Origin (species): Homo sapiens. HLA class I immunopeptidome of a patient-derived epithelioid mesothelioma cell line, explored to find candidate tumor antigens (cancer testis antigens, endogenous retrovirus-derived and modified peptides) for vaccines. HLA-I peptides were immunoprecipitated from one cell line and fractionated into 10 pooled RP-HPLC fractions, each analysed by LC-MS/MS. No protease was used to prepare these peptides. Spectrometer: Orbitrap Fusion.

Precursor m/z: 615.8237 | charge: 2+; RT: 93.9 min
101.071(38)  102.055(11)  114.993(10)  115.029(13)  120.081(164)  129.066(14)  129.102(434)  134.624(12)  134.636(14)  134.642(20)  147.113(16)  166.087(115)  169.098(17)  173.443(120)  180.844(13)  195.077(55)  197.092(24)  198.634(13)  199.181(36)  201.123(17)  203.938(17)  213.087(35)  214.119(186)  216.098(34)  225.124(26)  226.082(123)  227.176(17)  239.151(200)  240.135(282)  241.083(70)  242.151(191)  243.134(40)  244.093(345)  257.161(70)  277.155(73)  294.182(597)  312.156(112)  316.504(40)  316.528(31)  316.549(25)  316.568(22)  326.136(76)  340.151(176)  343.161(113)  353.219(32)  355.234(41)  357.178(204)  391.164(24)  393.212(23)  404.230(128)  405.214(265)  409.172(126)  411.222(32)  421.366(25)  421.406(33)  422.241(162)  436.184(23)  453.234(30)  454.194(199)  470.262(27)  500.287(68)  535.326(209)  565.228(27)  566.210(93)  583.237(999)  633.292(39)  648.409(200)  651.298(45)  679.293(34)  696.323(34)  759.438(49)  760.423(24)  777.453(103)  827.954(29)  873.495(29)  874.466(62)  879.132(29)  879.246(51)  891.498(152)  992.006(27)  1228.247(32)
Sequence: [-17.0265]-QEVNELLQKF
Match confidence: almost certain, 99%
PTMs: cyclisation to pyroglutamate on the N-terminus; Chemical formula: C56H87N13O18; Calculated monoisotopic mass: 1229.6292 Da; Mass error: +3.0 ppm; Bond coverage: 8 of 9; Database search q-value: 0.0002; Protein's organism: Homo sapiens; Precursor neutral mass: 1229.633 Da; Stretches of unproven order: Q1-E2
Peak labels: 166.087 [y1]; 294.182 [y2]; 422.241 [y3]; 535.326 [y4]; 648.409 [y5]; 777.453 [y6]; 891.498 [y7]; 241.083 [b2]; 340.151 [b3]; 454.194 [b4]; 583.237 [b5]; 696.323 [b6]; 277.155 [y2-17]; 404.230 [y3-18]; 405.214 [y3-17]; 759.438 [y6-18]; 760.423 [y6-17]; 874.466 [y7-17]; 436.184 [b4-18]; 565.228 [b5-18]; 566.210 [b5-17]; 679.293 [b6-17]; 213.087 [a2]; 312.156 [a3]; 199.181 [internal LL-28]; 214.119 [internal VN]; 216.098 [internal NE-28]; 225.124 [internal EL-18]; 226.082 [internal NE-18]; 227.176 [internal LL]; 242.151 [internal LQ]; 243.134 [internal EL]; 244.093 [internal NE]; 257.161 [internal QK]; 343.161 [internal EVN]; 355.234 [internal LLQ]; 357.178 [internal NEL]; 470.262 [internal NELL]; 101.071 [imm. Q]; 102.055 [imm. E]; 120.081 [imm. F]